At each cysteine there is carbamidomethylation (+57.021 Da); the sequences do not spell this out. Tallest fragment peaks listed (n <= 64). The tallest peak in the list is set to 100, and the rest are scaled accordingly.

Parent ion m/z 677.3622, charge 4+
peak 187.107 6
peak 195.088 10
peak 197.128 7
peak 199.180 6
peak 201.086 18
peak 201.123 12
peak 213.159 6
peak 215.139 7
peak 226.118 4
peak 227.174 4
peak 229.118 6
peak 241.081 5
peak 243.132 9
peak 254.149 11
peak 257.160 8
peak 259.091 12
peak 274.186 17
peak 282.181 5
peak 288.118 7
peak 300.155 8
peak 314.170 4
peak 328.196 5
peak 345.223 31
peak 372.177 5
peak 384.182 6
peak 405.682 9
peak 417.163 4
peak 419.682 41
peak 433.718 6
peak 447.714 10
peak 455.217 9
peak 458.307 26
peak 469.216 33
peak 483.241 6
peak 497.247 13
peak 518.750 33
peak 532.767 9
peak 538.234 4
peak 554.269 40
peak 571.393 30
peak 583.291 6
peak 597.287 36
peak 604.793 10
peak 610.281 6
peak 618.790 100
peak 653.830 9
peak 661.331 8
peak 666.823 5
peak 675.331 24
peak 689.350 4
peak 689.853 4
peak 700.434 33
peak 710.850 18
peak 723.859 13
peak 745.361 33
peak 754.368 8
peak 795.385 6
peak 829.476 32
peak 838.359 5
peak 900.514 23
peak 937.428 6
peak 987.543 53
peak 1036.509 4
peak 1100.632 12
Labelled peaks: y2 (274.186), y3 (345.223), y4 (458.307), y5 (571.393), y6 (700.434), y7 (829.476), y8 (900.514), y9 (987.543), y10 (1100.632), b2 (195.088), b5 (538.234), b7 (838.359), b7^2 (419.682), b8 (937.428), b8^2 (469.216), b9^2 (518.750), b10^2 (554.269), b11^2 (618.790), b12^2 (675.331), b13^2 (710.850), b14^2 (754.368), y2-NH3 (257.160), y3-NH3 (328.196), b11-NH3^2 (610.281), b12-NH3^2 (666.823), b14-H2O^2 (745.361), b15-NH3^2 (795.385), SV internal (187.107), LL-CO internal (199.180), AE internal (201.086), LS internal (201.123), VL internal (213.159), EI-CO internal (215.139), LL internal (227.174), EE-H2O internal (241.081), EI internal (243.132), EE internal (259.091), SAE internal (288.118), VAE internal (300.155), AEI internal (314.170), EEL internal (372.177), SAEE internal (417.163)
Possible peptides:
- HGGK(carb)DYHVVAEIASVLSAEELLAVR (80%)
Observed mass: 2705.420 Da

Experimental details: Proteolytic enzyme: trypsin. Fragmented using HCD.